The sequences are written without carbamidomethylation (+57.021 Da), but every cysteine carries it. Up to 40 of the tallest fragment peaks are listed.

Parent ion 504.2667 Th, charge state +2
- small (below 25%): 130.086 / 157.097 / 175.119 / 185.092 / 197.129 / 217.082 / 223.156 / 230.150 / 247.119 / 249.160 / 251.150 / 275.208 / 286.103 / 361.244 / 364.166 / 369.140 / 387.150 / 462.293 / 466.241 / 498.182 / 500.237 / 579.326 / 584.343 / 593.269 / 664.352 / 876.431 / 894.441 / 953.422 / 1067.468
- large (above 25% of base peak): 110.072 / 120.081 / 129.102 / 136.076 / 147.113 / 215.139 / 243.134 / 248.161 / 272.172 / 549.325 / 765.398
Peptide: IETDSTLTK (firm, 99%)
Mods: none
Chemical formula: C42H74N10O18
Theoretical neutral mass: 1006.5183 Da
Share of listed intensity explained: 48%
Species: Spodoptera frugiperda
Labelled peaks: y1-H2O 129.10; y1-NH3 130.09; y1 147.11; a2 215.14; int. TD 217.08; y2-H2O 230.15; b2 243.13; y2 248.16; y3 361.24; y4 462.29; y5 549.33; y6 664.35; y7 765.40; y8-H2O 876.43; y8 894.44

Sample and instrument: Species in the dataset: Spodoptera frugiperda and Trichoplusia ni. The sample: strain: Sf21; material: cells; extract: tryptic peptides, high pH reversed-phase prefractionated; method: MaxQuant Andromeda peak list, HCD FTMS. Protein cleavage by trypsin. These are deconvoluted peaks, so an ion of higher charge, the precursor included, can appear at its 1+ m/z.